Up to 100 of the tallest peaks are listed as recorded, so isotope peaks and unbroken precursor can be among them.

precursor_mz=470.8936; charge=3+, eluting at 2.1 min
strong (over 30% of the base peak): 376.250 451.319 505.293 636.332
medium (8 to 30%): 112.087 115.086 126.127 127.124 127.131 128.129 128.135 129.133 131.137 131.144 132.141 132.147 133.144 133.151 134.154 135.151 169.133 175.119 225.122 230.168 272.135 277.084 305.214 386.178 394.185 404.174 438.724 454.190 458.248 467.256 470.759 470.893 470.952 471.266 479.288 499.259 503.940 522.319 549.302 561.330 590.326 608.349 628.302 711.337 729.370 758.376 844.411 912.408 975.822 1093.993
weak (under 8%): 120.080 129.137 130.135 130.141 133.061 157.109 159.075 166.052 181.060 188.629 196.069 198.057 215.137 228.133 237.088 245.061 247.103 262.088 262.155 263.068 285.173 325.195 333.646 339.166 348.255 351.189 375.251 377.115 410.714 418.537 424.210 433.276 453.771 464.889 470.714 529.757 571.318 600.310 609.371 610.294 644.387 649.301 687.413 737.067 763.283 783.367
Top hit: (tmtpro)-AEMM(ox)ELND(-h2o)R - good
Molecular formula: C51[13C]7H96N14[15N]2O20S2 | Mass error: -1.0 ppm | Intensity explained: 52% | Bond coverage: 8 of 8 | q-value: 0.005 | Protein match: Glial fibrillary acidic protein (GFAP, P14136) | Protein positions: 71-79 | Taxon: Homo sapiens | Order not fixed by the main ion series: none
Matched peaks: 175.119 = y1 | 272.135 = y2 | 386.178 = y3 | 499.259 = y4 | 628.302 = y5 | 376.250 = b1 | 505.293 = b2 | 636.332 = b3 | 783.367 = b4 | 912.408 = b5 | 157.109 = y1-18 | 610.294 = y5-18 | 711.337 = y6-64 | 348.255 = a1 | 464.889 = prec-18^3 | 470.893 = prec^3 | 454.190 = int. ELND(-h2o) | 112.087 = Imm-R-17 | 305.214 = tag ion | 126.127 = reporter | 127.124 = reporter | 127.131 = reporter | 128.129 = reporter | 128.135 = reporter | 129.133 = reporter | 129.137 = reporter | 130.135 = reporter | 130.141 = reporter | 131.137 = reporter | 131.144 = reporter | 132.141 = reporter | 132.147 = reporter | 133.144 = reporter | 133.151 = reporter | 134.154 = reporter | 135.151 = reporter

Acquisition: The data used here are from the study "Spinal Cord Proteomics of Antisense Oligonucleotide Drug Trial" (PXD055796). The sample derives from Homo sapiens. Conditions of this sample: run type: fraction series; material: spinal cord tissue; extract: high-pH reversed-phase peptide fraction; fraction: 57. Enzyme used for proteolysis: trypsin. Instrument: Orbitrap Astral, HCD.